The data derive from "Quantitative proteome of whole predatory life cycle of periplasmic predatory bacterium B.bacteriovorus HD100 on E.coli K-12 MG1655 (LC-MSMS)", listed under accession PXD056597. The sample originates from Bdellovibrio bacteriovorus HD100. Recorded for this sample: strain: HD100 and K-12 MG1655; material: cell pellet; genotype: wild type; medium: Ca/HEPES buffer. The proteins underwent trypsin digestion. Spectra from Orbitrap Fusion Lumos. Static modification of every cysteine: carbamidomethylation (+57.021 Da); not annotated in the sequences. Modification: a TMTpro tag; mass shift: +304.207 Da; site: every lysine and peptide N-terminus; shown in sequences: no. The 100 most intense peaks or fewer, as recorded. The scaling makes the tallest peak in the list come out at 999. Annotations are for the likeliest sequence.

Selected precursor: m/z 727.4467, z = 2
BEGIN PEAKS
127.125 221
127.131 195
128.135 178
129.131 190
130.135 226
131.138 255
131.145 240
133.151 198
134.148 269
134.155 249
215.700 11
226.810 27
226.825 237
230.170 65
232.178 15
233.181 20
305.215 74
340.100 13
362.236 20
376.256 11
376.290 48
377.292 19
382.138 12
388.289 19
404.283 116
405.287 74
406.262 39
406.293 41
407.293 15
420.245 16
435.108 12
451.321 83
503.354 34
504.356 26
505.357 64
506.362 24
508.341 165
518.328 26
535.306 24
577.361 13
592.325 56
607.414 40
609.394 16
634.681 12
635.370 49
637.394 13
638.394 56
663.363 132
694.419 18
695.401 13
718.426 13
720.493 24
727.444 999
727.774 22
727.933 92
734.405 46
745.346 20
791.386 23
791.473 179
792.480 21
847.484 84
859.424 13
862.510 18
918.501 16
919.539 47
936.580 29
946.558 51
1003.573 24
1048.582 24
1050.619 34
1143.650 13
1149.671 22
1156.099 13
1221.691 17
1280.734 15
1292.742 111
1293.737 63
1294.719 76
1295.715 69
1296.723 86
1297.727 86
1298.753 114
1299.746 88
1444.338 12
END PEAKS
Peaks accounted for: 451.321: y1 +K | 508.341: y2 +G | 607.414: y3 +V | 720.493: y4 +L | 936.580: y6 +SE | 1050.619: y7 +N | 404.283: b1 +V | 518.328: b2 +N | 734.405: b4 +SE | 847.484: b5 +L | 946.558: b6 +V | 1003.573: b7 +G | 919.539: y6-NH3 | 376.290: a1 | 577.361: a3 | 305.215: whole tag | 127.125: reporter ion | 127.131: reporter ion | 128.135: reporter ion | 129.131: reporter ion | 130.135: reporter ion | 131.138: reporter ion | 131.145: reporter ion | 133.151: reporter ion | 134.148: reporter ion | 134.155: reporter ion | 377.292: a1 13C
ID: VNSELVGK (confidence 0.99)
Molecular formula: C52[13C]14H114N12[15N]4O19
Explained intensity: 48%
Backbone bonds with an ion: 6 of 7
Order not fixed by the main ion series: S3-E4
Probable co-eluting peptide: TEGAPWGK [z=2] - 535.306: b2 | 592.325: b3 | 663.363: b4 | 694.419: y3 | 791.473: y4 | 862.510: y5 | 1048.582: y7